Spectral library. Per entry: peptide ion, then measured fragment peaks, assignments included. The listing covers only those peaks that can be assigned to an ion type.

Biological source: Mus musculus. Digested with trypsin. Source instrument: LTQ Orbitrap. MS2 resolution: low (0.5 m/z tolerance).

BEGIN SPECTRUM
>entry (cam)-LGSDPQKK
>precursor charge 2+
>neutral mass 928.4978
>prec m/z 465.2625
m/e;Relative intensity;annotation
143.0;17;a1
200.2;3;a2
228.1;12;b2
380.4;12;y7(2+)
385.3;5;y3-H2O
430.3;59;b4
431.3;9;b4 isotope
456.3;69;prec-H2O(2+)
500.4;100;y4
501.6;17;y4 isotope
615.4;6;y5
702.4;36;y6
703.5;9;y6 isotope
741.5;7;y7-H2O
742.5;3;y7-H2O isotope
759.5;51;y7
760.5;14;y7 isotope
783.4;8;b7
END SPECTRUM
Match probability: 85%